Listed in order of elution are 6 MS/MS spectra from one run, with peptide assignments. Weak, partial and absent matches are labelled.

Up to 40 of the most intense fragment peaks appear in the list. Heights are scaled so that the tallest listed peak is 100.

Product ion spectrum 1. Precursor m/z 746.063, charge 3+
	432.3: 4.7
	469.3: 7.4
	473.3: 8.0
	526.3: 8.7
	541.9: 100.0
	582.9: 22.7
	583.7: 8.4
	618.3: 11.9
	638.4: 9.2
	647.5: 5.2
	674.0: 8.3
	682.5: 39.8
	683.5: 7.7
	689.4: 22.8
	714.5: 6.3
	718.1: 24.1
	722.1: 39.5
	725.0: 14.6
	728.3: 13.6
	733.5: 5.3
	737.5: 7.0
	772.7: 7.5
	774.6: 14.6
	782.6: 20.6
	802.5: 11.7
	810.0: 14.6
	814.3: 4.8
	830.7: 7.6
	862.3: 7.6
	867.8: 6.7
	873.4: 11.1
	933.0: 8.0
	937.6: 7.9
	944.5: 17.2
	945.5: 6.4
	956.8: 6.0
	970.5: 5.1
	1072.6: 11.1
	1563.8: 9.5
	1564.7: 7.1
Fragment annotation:
432.3,y3
618.3,y5
689.4,y6
802.5,y7
873.4,y8
944.5,y9
1072.6,y10
937.6,b4
469.3,b4++
526.3,b5++
582.9,b6++
682.5,b8++
718.1,b9++
774.6,b10++
810.0,b11++
867.8,b12++
945.5,y9 13C
Possible peptides:
- [TMT6plex]-K[TMT6plex]QC[Trioxidation]ANLQAAIADAEQR: probable, 85%
Explained intensity: 43%
Precursor neutral mass: 2235.167 Da

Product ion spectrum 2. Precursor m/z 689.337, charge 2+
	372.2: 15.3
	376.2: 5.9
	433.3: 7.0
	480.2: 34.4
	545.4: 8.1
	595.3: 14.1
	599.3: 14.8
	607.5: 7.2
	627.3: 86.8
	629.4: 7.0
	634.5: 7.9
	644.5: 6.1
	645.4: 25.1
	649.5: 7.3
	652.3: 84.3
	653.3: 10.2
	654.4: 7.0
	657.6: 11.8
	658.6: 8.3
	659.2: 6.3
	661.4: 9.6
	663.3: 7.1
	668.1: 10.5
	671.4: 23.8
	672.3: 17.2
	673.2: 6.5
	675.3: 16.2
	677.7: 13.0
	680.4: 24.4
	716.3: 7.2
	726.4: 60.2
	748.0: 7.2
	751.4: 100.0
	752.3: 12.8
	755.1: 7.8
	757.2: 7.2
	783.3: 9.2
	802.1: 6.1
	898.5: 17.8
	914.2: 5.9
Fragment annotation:
595.3,y5
652.3,y6
751.4,y7
376.2,y7++
898.5,y8
627.3,b3
726.4,b4
783.3,b5
634.5,y6-H2O
599.3,a3
480.2,b2 or y4
680.4,prec-H2O++
653.3,y6 13C
752.3,y7 13C
Possible peptides:
- [TMT6plex]-VC[Trioxidation]FVGDGFTR: probable, 85%
Explained intensity: 65%
Source protein: Ribosome biogenesis protein NSA2 homolog (NSA2, O95478)
Location: 153-162
Precursor neutral mass: 1376.659 Da

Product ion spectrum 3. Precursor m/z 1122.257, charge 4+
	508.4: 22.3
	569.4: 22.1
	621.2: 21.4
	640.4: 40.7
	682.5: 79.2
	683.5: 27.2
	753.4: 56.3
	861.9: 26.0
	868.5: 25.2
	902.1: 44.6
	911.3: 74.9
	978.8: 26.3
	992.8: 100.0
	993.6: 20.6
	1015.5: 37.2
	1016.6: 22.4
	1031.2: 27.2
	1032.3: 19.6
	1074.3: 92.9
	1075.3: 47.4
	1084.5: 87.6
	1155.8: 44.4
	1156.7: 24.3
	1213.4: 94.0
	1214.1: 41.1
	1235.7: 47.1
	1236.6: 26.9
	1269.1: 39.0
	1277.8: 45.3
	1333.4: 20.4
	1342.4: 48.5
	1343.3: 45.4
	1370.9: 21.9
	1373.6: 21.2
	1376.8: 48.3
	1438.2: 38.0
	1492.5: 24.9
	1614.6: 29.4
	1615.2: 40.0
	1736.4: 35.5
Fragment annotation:
640.4,y5
753.4,y6
868.5,y7
1015.5,y8
508.4,y8++
1373.6,y11
902.1,y16++
1031.2,y18++
1333.4,y22++
1084.5,y27+++
1376.8,y35+++
569.4,b3
682.5,b4
1235.7,b9
861.9,b13++
1213.4,b18++
1342.4,b20++
1492.5,b24++
1614.6,b26++
1736.4,b28++
1438.2,b35+++
1269.1,y32+++ or b19-H2O++
1370.9,y35-H2O+++ or b21++
683.5,b4 13C
1016.6,y8 13C
1236.6,b9 13C
Possible peptides:
- [TMT6plex]-EPLLPPEDDTRDN[Deamidated]VYYYDEEGGGEEDQDFDLSQLHR: uncertain, 55%
- [TMT6plex]-EPLLPPEDDTRDNVYYYDEEGGGEEDQDFDLSQLHR picked at isotope +1: outside chance, 5%
Deamidation and a 13C precursor both add about 1 Da.
Precursor neutral mass: 4484.999 Da

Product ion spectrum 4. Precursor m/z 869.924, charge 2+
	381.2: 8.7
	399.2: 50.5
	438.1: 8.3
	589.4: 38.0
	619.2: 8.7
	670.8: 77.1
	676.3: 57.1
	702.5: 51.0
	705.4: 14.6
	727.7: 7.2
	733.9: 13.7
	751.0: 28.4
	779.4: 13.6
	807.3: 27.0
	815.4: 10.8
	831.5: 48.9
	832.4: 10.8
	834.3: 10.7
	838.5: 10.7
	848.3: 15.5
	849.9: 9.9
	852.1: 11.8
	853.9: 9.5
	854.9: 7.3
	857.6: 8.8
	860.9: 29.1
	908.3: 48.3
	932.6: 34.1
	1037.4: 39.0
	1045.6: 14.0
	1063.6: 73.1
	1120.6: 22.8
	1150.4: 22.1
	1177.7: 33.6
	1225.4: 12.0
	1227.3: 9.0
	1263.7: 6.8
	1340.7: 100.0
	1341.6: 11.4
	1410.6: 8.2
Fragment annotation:
399.2,y3
619.2,y5
676.3,y6
807.3,y7
908.3,y8
1037.4,y9
1150.4,y10
1263.7,y11
1410.6,y12
589.4,b3
702.5,b4
831.5,b5
932.6,b6
1063.6,b7
1120.6,b8
1177.7,b9
1340.7,b10
381.2,y3-H2O
1045.6,b7-H2O
860.9,prec-H2O++
832.4,b5 13C
1341.6,b10 13C
Possible peptides:
- [TMT6plex]-VFIIETMGGYC[Carbamidomethyl]GY: secure, 99%
Explained intensity: 73%
Precursor neutral mass: 1737.833 Da
Specificity: one end was not made by the enzyme

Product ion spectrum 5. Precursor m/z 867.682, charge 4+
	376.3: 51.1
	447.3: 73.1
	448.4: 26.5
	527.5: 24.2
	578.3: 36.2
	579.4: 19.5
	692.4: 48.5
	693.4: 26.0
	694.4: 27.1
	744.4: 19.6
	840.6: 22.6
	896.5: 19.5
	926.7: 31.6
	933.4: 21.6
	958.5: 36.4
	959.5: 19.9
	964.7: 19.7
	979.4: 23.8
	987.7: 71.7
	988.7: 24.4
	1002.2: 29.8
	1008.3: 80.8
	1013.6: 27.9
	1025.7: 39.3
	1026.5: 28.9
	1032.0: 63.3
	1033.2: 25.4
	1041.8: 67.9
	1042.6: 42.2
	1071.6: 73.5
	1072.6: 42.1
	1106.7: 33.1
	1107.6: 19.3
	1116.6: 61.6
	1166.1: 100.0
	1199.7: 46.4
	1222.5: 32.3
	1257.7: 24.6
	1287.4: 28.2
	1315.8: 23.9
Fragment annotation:
376.3,y1
447.3,y2
578.3,y3
692.4,y4
896.5,y6
1025.7,y7
933.4,y14++
1041.8,y16++
958.5,b7
1071.6,b8
1257.7,b10
987.7,b16++
1222.5,b20++
448.4,y2 13C
693.4,y4 13C
959.5,b7 13C
1072.6,b8 13C
Possible peptides:
- [TMT6plex]-LDLN[Deamidated]GNTLGEEGC[Carbamidomethyl]EQLQEVLEGFNMAK[TMT6plex]: favoured, 65%
- [TMT6plex]-LDLNGN[Deamidated]TLGEEGC[Carbamidomethyl]EQLQEVLEGFNMAK[TMT6plex]: outside chance, 15%
Positional isomers that this scan does not fully resolve.
Precursor neutral mass: 3466.699 Da

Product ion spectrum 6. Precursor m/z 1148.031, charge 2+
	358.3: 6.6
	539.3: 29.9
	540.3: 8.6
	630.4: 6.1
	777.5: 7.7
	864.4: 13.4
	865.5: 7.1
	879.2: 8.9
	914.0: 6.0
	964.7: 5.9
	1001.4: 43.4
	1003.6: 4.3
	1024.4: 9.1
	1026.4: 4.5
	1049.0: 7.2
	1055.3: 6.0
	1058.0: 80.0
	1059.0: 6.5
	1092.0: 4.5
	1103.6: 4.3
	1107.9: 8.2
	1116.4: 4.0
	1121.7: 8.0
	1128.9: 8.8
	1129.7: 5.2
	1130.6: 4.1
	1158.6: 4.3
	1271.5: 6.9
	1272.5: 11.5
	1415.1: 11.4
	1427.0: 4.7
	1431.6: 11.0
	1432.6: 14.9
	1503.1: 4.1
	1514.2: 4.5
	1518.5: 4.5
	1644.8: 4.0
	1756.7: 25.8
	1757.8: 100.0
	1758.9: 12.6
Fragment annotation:
539.3,y4
864.4,y7
1518.5,y12
630.4,b4
777.5,b5
1431.6,b10
1756.7,b13
1024.4,y8 or b7
540.3,y4 13C
865.5,y7 13C
Possible peptides:
- [TMT6plex]-MGVLFC[Carbamidomethyl]SSC[Carbamidomethyl]C[Carbamidomethyl]PDLPFIY: probable, 90%
Explained intensity: 23%
Source protein: Periodic tryptophan protein 1 homolog (PWP1, Q13610)
Location: 430-446
Precursor neutral mass: 2294.047 Da
Specificity: one end was not made by the enzyme

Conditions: Taxonomy: Homo sapiens. Recorded for this sample: fraction: 5. The protein sample was treated with trypsin for digestion. The instrument was Orbitrap Fusion Lumos, and the fragmentation method was CID. The fragment scans are low resolution (about ±0.5 m/z).